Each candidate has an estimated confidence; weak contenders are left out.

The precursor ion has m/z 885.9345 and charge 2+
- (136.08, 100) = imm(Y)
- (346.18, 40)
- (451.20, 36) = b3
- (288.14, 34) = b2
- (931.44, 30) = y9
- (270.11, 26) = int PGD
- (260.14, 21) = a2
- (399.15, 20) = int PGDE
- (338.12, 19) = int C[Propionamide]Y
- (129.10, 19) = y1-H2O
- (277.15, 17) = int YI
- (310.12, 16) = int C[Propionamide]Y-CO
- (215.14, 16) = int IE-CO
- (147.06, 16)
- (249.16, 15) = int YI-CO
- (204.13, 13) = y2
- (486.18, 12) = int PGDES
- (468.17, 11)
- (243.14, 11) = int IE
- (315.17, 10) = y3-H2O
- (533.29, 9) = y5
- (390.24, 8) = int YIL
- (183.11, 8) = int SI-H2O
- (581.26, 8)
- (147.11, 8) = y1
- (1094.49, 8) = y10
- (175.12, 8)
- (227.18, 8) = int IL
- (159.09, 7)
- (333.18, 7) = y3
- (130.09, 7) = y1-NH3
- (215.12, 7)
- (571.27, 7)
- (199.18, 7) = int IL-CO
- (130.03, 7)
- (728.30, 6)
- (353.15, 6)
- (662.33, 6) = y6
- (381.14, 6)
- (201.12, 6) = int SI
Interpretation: IC[Propionamide]YILYPGDESIEGK, probability 0.75
Observed mass: 1769.854 Da

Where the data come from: The protein sample was treated with trypsin for digestion. The experiment used HCD for fragmentation.